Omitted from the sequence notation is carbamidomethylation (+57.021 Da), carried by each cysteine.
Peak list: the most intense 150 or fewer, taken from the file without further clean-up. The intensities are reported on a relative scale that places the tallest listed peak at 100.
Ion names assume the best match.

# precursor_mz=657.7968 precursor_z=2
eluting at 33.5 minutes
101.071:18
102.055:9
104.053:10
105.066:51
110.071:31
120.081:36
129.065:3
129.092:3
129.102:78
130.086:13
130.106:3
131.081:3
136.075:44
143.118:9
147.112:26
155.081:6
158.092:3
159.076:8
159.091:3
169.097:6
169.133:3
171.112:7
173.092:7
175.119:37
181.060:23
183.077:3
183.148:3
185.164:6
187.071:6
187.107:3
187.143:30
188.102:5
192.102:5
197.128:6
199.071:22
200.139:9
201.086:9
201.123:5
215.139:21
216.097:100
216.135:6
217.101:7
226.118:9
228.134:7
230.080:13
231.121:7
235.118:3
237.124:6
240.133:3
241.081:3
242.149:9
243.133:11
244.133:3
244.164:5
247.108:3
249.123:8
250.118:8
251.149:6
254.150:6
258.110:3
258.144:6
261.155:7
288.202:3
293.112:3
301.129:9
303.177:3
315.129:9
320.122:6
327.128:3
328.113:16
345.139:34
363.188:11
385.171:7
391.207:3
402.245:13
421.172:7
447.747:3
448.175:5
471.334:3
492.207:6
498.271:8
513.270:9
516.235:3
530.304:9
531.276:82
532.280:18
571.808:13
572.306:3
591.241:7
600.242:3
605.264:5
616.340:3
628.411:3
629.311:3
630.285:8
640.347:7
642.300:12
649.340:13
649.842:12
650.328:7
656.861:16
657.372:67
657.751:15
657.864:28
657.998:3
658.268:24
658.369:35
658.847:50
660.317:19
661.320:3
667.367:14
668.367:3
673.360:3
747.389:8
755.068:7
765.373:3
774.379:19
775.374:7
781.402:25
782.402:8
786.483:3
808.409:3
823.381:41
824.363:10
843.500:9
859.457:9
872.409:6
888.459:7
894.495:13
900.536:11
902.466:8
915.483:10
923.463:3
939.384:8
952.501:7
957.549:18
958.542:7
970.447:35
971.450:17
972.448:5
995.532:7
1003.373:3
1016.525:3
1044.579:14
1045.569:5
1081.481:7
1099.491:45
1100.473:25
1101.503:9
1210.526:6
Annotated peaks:
ion	m/z
b2	216.10
y5	531.28
y1-H2O	129.10
y9	1099.49
imm(Y)	136.08
y7	823.38
imm(F)	120.08
y8	970.45
b3	345.14
y1	147.11
b2-NH3	199.07
y6	660.32
imm(Q)	101.07
y5+i	532.28
y8+i	971.45
b3-NH3	328.11
y1-NH3	130.09
y3	363.19
y5-H2O	513.27
imm(E)	102.06
int EPAS	385.17
y9-H2O	1081.48
b2+i	217.10
b4	492.21
y2-H2O	258.14
y10-NH3	1210.53
y8+2i	972.45
a2	188.10
y1-H2O+i	130.11
b3-H2O	327.13
y6+i	661.32
Top candidate: SQEFYEPASEK
Chance of being right: 0.99
PTMs: none
Calculated monoisotopic mass: 1313.5776 Da
Error: +1.1 ppm
Cleavages seen: 7 of 10
Measured neutral mass: 1313.579 Da
Order taken from the database: S1-Q2, P7-A8, S9-E10
Another precursor seems to contribute: GDFTLNHQNLR (2+, m/z 657.83): y1 175.12, y2 288.20, b3 320.12, y3 402.25, b4 421.17, y4 530.30, y6 781.40, y8 995.53

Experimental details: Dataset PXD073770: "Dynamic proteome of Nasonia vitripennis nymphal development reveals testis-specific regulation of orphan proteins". Species: Nasonia vitripennis. The peptides result from digestion with trypsin. Spectra from Q Exactive HF.